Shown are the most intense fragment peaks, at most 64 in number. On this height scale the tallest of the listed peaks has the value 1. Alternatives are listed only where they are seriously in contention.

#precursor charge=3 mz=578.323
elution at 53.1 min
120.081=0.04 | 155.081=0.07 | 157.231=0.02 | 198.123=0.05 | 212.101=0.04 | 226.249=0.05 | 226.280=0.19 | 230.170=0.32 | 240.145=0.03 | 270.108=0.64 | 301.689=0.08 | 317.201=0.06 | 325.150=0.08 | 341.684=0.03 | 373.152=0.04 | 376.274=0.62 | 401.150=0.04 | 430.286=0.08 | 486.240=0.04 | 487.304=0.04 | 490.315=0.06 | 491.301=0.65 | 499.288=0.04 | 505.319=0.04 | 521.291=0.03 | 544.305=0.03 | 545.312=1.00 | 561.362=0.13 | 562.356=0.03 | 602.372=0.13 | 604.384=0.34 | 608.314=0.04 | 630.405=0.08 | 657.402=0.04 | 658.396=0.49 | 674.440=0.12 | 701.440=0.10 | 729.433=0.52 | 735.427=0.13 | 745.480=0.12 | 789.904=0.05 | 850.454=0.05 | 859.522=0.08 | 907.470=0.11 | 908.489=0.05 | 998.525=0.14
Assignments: 376.274 = y1 +K[+229.1629], 491.301 = y2 +D, 604.384 = y3 +L, 735.427 = y4 +M, 850.454 = y5 +D, 907.470 = y6 +G, 317.201 = b1 +[+229.1629]-S, 430.286 = b2 +L, 545.312 = b3 +D, 658.396 = b4 +I, 729.433 = b5 +A, 998.525 = b8 +PGD, 630.405 = a4, 701.440 = a5, 155.081 = int(PG), 270.108 = int(PGD), 401.150 = int(PGDM), 230.170 = tag ion
Proposed sequence: [+229.1629]-SLDIAPGDMLDK[+229.1629] (high)
PTMs: a TMT 6/10/11-plex tag on the N-terminus and a TMT 6/10/11-plex tag on K12
Calculated mass: 1731.9483 Da
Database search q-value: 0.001
Order taken from the database: none

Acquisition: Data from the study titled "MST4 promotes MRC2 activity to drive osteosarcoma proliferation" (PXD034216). The sample analysed here came from Homo sapiens. The sample: strain: SaOS-2; material: osteosarcoma cells; tmt mix: MST4 overexpression and empty vector control, three replicates each. The protease here was trypsin. Precursors were fragmented using HCD; instrument: Orbitrap Fusion.